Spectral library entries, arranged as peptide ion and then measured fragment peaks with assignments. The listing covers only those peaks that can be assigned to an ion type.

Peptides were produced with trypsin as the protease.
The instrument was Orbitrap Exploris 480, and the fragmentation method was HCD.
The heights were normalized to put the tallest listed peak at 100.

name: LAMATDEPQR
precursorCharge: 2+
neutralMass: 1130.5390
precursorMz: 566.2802
mz: [104.0535,157.1344,175.0908,175.1198,185.1295,203.0859,304.1350,316.1707,383.2043,387.2090,399.6947,400.2335,408.7001,465.2149,474.2213,500.7341,511.2618,529.2756,644.3025,727.3419,745.3509,798.3768,816.3895,929.4171,947.4300,1018.4680]
intensity: [43,42,19,9,61,18,3,17,6,4,7,32,3,16,3,3,4,41,33,3,90,11,100,6,68,33]
assignment: ["imm M","a2+","internal AM-CO","y1+","b2+","internal AM","internal MAT","b3+","y3-NH3+","b4+","y7-H2O++","y3+","y7++","y8-H2O++","y8++","y9-H2O++","y4-H2O+","y4+","y5+","y6-H2O+","y6+","y7-H2O+","y7+","y8-H2O+","y8+","y9+"]
Posterior probability: 99%

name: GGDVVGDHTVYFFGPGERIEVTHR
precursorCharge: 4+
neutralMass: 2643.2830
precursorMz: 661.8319
mz: [110.0719,115.0508,120.0814,136.0764,158.0933,175.1200,230.0783,301.1520,329.1472,398.5525,548.8008,597.3258,617.3232,625.8371,682.3547,699.3710,739.7037,805.7506,854.4396,903.9758,919.4321,937.4432,954.4964,1100.5066,1247.5801]
intensity: [10,13,55,25,7,17,46,31,23,13,7,49,7,100,12,83,30,14,63,27,6,14,30,16,8]
assignment: ["imm H","b2+","imm F","imm Y","y1-NH3+","y1+","b3+","a4+","b4+","y10+++","y9++","y10++","y11-NH3++","y11++","y17+++","y12++","y19+++","y21+++","y14++","y15++","b10-H2O+","b10+","y16++","b11+","b12+"]
Posterior probability: 99%

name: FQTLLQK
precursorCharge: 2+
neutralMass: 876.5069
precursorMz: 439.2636
mz: [101.0714,120.0815,129.1031,130.0871,147.1136,187.1451,215.1405,242.1507,257.1621,258.1463,259.1095,275.1732,276.1359,328.2263,356.7238,359.1736,377.1841,388.2576,430.7500,456.2847,501.3427,585.3580,602.3904,712.4398,713.4246,730.4497]
intensity: [4,100,7,4,7,2,7,6,6,9,9,10,14,4,6,2,3,12,3,3,7,2,47,5,20,11]
assignment: ["imm Q","imm F","y1-H2O+","y1-NH3+","y1+","internal TL-CO","internal TL","internal LQ","y2-H2O+","y2-NH3+","b2-NH3+","y2+","b2+","internal TLL","y6-H2O++","b3-H2O+","b3+","y3+","prec-NH3++","internal QTLL","y4+","y5-NH3+","y5+","y6-H2O+","y6-NH3+","y6+"]
Posterior probability: 99%